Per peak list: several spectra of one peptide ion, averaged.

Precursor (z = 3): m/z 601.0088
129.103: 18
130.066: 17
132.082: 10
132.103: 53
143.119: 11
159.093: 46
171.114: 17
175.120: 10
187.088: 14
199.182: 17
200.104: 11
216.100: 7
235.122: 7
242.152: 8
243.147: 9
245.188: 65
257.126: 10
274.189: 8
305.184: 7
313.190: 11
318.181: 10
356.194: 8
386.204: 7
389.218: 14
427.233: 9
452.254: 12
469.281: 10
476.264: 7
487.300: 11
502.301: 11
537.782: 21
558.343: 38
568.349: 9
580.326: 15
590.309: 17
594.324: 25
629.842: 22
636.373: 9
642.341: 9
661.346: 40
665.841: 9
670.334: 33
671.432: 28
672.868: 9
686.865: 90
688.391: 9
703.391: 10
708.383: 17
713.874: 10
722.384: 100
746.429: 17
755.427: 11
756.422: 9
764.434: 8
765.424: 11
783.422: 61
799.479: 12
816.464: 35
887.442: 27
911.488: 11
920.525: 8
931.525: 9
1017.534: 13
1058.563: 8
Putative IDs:
1. LGSQFHIPHGLANALLI | 99%
Elemental formula: C84H133N23O21; Monoisotopic mass: 1800.0046 Da; Explained intensity: 51%; Bonds covered: 12 of 16; Organism: Escherichia coli; Stretches of unproven order: L1-G2, S3-Q4, F5-H6, P8-H9
Annotated peaks:
  132.103 y1
  143.119 a2
  171.114 b2
  216.100 internal SQ
  235.122 internal PH
  242.152 internal GLA
  245.188 y2
  257.126 internal ANA
  356.194 internal GLAN
  386.204 b4
  476.264 internal PHGLA
  537.782 b10 2+
  590.309 internal PHGLAN
  594.324 b11 2+
  629.842 b12 2+
  642.341 a6
  670.334 b6
  686.865 b13 2+
  713.874 b14-NH3 2+
  722.384 b14 2+
  755.427 a7
  756.422 a7 M+1
  783.422 b7
  1017.534 b9

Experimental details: The sample analysed here came from Escherichia coli. The data were collected using HCD fragmentation.